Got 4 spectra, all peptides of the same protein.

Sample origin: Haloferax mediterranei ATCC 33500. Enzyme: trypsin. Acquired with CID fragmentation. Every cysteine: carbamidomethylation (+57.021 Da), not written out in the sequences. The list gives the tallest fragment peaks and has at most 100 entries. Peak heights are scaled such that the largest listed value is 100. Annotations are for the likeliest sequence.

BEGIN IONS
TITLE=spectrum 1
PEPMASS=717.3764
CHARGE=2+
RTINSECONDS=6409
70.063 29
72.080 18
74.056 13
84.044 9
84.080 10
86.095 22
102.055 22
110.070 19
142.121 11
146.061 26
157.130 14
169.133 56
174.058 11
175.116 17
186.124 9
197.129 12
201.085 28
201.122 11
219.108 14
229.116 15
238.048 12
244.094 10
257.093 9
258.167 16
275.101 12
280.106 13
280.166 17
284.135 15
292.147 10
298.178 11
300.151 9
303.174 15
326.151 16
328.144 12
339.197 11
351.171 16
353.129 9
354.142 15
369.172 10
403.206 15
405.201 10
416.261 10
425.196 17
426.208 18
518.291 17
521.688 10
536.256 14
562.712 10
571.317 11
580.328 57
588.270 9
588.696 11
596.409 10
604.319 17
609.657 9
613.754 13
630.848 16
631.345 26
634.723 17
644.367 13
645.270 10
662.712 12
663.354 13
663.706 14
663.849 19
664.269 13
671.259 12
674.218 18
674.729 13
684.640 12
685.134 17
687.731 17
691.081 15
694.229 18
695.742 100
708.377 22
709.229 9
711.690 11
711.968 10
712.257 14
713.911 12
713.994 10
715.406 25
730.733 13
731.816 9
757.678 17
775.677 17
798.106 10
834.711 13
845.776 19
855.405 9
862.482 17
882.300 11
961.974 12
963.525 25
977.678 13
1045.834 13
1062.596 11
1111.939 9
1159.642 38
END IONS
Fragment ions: 580.328 [y10²⁺], 1159.642 [y10], 70.063 [imm. P], 146.061 [a1], 715.406 [y6], 963.525 [y8], 708.377 [prec-H2O²⁺], 86.095 [imm. L/I], 72.080 [imm. V], 862.482 [y7], 175.116 [y1], 630.848 [y11²⁺], 303.174 [y2], 354.142 [b3-H2O], 644.367 [y5], 275.101 [b2], 1062.596 [y9], 571.317 [y10-H2O²⁺], 174.058 [b1], 416.261 [y3], 257.093 [b2-H2O], 84.044 [imm. Q-NH3]
Proposed peptide: (+42.01)-MTPVTFALDLQR
Conf.: 0.99

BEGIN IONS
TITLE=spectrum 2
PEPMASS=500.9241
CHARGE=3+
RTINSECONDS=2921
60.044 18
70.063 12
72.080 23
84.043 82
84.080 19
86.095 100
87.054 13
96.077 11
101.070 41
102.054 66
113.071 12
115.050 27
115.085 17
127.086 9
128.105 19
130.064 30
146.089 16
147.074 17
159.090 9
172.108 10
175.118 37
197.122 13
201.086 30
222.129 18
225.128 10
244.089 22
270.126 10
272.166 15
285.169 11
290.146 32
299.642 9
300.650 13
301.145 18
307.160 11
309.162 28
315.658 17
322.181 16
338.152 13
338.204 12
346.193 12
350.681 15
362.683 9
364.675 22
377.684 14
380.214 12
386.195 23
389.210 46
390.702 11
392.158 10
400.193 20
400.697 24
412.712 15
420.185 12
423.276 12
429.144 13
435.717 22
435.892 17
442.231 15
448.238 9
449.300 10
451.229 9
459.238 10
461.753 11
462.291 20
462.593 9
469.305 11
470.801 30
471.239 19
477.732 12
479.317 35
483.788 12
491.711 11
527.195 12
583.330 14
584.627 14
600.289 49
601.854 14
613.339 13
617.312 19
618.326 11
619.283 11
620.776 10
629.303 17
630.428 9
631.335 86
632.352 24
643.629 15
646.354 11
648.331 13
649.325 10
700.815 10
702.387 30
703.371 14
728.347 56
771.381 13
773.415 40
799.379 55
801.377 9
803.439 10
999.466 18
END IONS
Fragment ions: 86.095 [imm. L/I], 631.335 [y5], 84.043 [imm. E-H2O], 102.054 [imm. E], 728.347 [b5], 799.379 [b6], 600.289 [b4], 389.210 [y3], 101.070 [imm. Q], 773.415 [y7], 175.118 [y1], 290.146 [y2], 702.387 [y6], 72.080 [imm. V], 364.675 [b5²⁺], 435.717 [b7²⁺], 400.193 [b6²⁺], 471.239 [b3], 999.466 [b8], 442.231 [y8-H2O²⁺], 300.650 [b4²⁺], 613.339 [y5-H2O], 285.169 [b2], 159.090 [imm. W]
Proposed peptide: RQWEQAAELVDR
Conf.: 0.99

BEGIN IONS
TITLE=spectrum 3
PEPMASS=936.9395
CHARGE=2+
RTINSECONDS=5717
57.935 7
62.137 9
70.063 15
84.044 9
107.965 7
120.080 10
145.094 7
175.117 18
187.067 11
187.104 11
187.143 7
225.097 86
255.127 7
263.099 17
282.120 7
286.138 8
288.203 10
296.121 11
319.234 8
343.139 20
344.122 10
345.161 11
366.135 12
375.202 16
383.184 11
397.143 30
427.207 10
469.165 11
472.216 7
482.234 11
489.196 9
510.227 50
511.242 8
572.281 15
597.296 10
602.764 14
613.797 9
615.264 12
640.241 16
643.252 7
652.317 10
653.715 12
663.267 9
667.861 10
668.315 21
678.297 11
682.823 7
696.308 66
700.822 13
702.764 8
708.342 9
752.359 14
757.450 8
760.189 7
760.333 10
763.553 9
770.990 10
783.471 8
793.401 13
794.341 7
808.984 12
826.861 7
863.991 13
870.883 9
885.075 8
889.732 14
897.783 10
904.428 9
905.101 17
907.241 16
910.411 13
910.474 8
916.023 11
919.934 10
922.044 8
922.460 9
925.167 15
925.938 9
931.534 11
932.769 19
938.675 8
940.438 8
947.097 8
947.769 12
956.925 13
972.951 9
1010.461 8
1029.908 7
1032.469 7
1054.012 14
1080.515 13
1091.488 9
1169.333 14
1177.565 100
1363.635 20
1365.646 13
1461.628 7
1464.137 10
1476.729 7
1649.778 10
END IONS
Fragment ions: 1177.565 [y10], 225.097 [b2], 696.308 [b6], 510.227 [b5], 397.143 [b4], 668.315 [a6], 1363.635 [y11], 175.117 [y1], 375.202 [y3], 70.063 [imm. P], 910.411 [y7], 1080.515 [y9], 678.297 [b6-H2O], 482.234 [b9²⁺], 120.080 [imm. F], 84.044 [imm. E-H2O], 708.342 [y5], 286.138 [int(GDL)], 472.216 [int(GDLW)], 282.120 [b3], 1476.729 [y12]
Proposed peptide: SHGDLWPAVSDWFAER
Conf.: 0.99

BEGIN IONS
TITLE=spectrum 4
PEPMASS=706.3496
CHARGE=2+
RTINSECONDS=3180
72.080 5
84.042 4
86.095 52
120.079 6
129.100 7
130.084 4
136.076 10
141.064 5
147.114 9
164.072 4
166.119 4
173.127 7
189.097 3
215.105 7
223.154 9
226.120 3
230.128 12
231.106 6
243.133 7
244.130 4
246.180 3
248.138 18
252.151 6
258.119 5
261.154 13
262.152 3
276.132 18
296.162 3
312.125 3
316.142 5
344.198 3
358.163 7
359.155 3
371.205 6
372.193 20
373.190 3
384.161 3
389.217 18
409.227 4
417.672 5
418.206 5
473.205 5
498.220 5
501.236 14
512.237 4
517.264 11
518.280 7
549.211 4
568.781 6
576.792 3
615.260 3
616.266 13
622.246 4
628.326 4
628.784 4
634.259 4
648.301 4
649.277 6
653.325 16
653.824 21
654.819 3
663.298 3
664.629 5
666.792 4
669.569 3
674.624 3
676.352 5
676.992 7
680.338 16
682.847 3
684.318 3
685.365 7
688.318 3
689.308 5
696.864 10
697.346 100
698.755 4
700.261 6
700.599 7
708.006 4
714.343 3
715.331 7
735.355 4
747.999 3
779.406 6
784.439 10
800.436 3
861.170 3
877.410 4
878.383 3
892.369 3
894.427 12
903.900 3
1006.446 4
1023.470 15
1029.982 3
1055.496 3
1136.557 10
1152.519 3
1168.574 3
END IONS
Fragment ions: 697.346 [prec-H2O²⁺], 86.095 [imm. L/I], 372.193 [b3-NH3], 389.217 [b3], 248.138 [a2], 276.132 [b2], 680.338 [y5], 1023.470 [b8], 501.236 [b4-NH3], 616.266 [b5-NH3], 261.154 [y2], 894.427 [y7], 517.264 [y4], 136.076 [imm. Y], 1136.557 [y9], 147.114 [y1], 243.133 [int(LE)], 715.331 [b6-NH3], 779.406 [y6], 371.205 [b3-H2O], 120.079 [imm. F], 568.781 [y9²⁺], 258.119 [b2-H2O], 72.080 [imm. V], 130.084 [y1-NH3], 244.130 [y2-NH3], 512.237 [y8²⁺], 1006.446 [b8-NH3], 877.410 [b7-H2O], 663.298 [y5-NH3], 714.343 [b6-H2O], 878.383 [b7-NH3]
Proposed peptide: QFLEDVYQQNK
Conf.: 0.99

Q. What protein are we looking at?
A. Poly(3-hydroxyalkanoate) polymerase subunit PhaC (phaC, I3R9Z4).

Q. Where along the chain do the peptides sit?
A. MTPVTFALDLQR (1-12), RQWEQAAELVDR (13-24), QFLEDVYQQNK (265-275), SHGDLWPAVSDWFAER (343-358).

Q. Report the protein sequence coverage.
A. Residues covered: 51; residues in the protein: 492; coverage: 10%.